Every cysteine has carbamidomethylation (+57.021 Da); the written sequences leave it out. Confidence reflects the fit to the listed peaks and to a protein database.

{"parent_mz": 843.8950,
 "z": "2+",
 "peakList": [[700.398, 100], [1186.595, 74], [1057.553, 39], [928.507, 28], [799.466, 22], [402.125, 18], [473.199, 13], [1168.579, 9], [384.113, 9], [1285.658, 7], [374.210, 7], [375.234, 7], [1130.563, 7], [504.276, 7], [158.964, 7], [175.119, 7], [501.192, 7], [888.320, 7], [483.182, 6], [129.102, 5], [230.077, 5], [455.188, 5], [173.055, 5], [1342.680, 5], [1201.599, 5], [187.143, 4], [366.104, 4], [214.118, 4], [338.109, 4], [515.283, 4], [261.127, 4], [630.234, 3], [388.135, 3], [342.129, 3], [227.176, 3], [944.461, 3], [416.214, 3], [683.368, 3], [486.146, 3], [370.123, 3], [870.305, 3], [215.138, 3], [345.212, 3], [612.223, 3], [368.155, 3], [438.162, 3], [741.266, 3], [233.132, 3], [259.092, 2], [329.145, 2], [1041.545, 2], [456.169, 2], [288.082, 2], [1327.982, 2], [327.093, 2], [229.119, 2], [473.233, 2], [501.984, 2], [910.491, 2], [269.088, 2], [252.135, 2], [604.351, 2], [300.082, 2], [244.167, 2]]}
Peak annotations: [(175.119, "y1"), (375.234, "y3"), (504.276, "y4"), (700.398, "y6"), (799.466, "y7"), (928.507, "y8"), (1057.553, "y9"), (1186.595, "y10"), (1285.658, "y11"), (1342.680, "y12"), (173.055, "b2"), (288.082, "b3"), (402.125, "b5"), (501.192, "b6"), (630.234, "b7"), (888.320, "b9"), (683.368, "y6-NH3"), (910.491, "y8-H2O"), (1168.579, "y10-H2O"), (327.093, "b4-H2O"), (384.113, "b5-H2O"), (483.182, "b6-H2O"), (612.223, "b7-H2O"), (741.266, "b8-H2O"), (870.305, "b9-H2O"), (473.199, "a6"), (214.118, "internal GGV"), (229.119, "internal VE"), (230.077, "internal GDG"), (259.092, "internal EE"), (329.145, "internal DGGV"), (370.123, "internal EEE-H2O"), (388.135, "internal EEE")]
What it could be: {"DGDGGVEEEVPVESIR": "99%"}
Mods: none
Theoretical neutral mass: 1685.7744 Da
Mass error: +0.6 ppm
Explained intensity: 79%
Bonds covered: 12 of 15
Protein: Copper-exporting P-type ATPase (copA, A0A2K5ANR8)
Observed mass: 1685.775 Da

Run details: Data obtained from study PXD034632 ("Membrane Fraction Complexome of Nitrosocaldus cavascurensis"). Sample species: Candidatus Nitrosocaldus cavascurensis. Sample conditions: material: cell membrane fraction; medium: freshwater medium with 1 mM ammonium chloride and 1 mM pyruvate; setting: bioreactor batch culture at 68 °C, pH 7.0; extract: n-dodecyl-beta-D-maltoside solubilized membrane proteins, blue-native PAGE gel bands. Cleavage enzyme: trypsin. The peptides were measured on Q Exactive HF. Charge deconvolution was applied to those fragments whose charge was readable.